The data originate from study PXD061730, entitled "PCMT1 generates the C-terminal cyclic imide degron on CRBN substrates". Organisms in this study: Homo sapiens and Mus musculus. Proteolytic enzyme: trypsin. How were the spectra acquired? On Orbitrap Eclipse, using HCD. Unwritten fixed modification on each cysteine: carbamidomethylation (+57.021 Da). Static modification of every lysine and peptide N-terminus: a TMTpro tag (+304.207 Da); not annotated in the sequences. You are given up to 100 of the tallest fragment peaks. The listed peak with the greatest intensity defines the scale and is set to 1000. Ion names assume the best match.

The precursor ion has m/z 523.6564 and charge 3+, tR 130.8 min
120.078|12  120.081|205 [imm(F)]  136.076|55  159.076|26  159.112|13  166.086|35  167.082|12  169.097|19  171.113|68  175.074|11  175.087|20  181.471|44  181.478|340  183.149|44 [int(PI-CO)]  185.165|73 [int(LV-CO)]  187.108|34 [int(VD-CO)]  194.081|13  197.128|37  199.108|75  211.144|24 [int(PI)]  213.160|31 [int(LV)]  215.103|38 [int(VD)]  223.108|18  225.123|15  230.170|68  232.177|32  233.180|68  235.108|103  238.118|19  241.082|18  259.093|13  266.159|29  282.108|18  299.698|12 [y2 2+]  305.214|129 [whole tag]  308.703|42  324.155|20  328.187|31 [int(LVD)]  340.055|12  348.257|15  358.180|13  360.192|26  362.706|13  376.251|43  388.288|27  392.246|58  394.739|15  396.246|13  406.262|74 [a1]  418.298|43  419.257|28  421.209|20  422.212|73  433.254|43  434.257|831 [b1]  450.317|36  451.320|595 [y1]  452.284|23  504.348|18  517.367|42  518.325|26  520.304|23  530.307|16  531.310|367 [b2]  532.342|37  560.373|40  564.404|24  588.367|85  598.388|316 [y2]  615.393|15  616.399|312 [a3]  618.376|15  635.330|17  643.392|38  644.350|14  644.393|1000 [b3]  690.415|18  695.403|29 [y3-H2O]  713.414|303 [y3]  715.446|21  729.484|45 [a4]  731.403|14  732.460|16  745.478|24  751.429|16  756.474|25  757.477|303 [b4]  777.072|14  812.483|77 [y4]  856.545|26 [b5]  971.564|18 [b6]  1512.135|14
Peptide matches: {"EPILVDFK": "99%"}
Calculated monoisotopic mass: 1567.9471 Da; Precursor mass error: +0.2 ppm; Share of listed intensity explained: 68%; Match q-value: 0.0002; Stretches of unproven order: none